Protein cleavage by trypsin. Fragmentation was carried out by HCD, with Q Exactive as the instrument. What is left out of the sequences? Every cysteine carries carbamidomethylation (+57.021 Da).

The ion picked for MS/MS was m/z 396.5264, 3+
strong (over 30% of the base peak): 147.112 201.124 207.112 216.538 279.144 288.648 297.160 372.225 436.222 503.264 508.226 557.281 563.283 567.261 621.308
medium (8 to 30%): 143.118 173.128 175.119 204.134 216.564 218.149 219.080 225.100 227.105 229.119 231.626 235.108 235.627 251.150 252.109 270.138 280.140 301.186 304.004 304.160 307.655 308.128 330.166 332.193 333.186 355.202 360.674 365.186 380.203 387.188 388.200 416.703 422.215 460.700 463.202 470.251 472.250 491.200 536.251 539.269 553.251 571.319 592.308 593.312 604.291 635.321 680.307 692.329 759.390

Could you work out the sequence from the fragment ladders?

With a charge of 3+, the precursor at m/z 396.5264 amounts to 1186.557 Da as a neutral molecule.

y series, C-terminal end first, starting from the mass of water plus a proton (19.018):
y1 147.112: +128.094 = K
y2 218.149: +71.037 = A
y3 365.186: +147.037 = M(+15.99)
y4 436.222: +71.036 = A
y5 567.261: +131.039 = M
From: last y ion; to: whole peptide (MH+); difference: 620.30 = a gap that this step does not resolve

b series from the N-terminal end, starting value H+ (1.007):
b? 280.140: +279.133 = a gap that this step does not resolve
b? 508.226: +228.086 = possibly M + P, or N + N
b? 621.308: +113.082 = L/I

These steps get as far as [279.133][228.086]LMAM[Oxidation]AK, leaving the gaps open. Read L as L or I.

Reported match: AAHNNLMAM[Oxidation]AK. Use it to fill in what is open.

The gap of 279.133 is AAH, calculated 279.133.
The gap of 228.086 is NN, calculated 228.086.
Its calculated mass is 1186.559 Da, and the precursor gives 1186.557.

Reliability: high, 99%
Peak annotations:
147.11	y(1)
218.15	y(2)
365.19	y(3)
436.22	y(4)
567.26	y(5)
280.14	b(3)
508.23	b(5)
621.31	b(6)
201.12	y(2)-NH3
301.19	y(3)-CH4SO
372.23	y(4)-CH4SO
503.26	y(5)-CH4SO
491.20	b(5)-NH3
593.31	a(6)
463.20	internal-LMAM[Oxidation]